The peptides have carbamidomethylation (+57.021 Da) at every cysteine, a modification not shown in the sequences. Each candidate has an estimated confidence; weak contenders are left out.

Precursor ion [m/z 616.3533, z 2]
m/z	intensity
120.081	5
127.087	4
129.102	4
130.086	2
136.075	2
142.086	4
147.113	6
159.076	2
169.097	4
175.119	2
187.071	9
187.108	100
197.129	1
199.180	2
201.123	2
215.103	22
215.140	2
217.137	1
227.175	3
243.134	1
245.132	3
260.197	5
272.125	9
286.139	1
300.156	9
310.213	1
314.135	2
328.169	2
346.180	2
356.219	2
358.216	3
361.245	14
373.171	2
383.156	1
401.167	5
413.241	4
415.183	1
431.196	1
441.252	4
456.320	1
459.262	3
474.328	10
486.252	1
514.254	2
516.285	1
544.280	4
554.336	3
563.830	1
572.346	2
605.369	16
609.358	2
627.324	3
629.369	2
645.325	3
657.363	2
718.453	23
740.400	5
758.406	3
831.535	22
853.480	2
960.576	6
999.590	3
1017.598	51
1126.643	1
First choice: DVGELLMITLK
How sure: near certain, 99%
Formula: C55H98N12O17S
Precursor error: +2.2 ppm
Share of listed intensity explained: 84%
Precursor neutral mass: 1230.692 Da
Order not shown by the fragments: D1-V2
Fragment assignments:
187.108: a2
1017.598: y9
718.453: y6
831.535: y7
215.103: b2
605.369: y5
361.245: y3
474.328: y4
272.125: b3
187.071: internal GE
300.156: internal GEL
147.113: y1
960.576: y8
260.197: y2
401.167: b4
129.102: y1-H2O
413.241: internal GELL
999.590: y9-H2O
245.132: internal LM
459.262: internal LMIT
358.216: internal LLM
227.175: internal LL
373.171: a4
159.076: internal GE-CO
130.086: y1-NH3
346.180: internal MIT
199.180: internal LL-CO
215.140: internal IT
328.169: internal MIT-H2O
514.254: b5
356.219: internal ELL
243.134: internal EL
217.137: internal LM-CO
286.139: internal VGE
456.320: y4-H2O
383.156: b4-H2O
197.129: internal IT-H2O

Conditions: enzyme=trypsin. These spectra were measured on Orbitrap Fusion Lumos.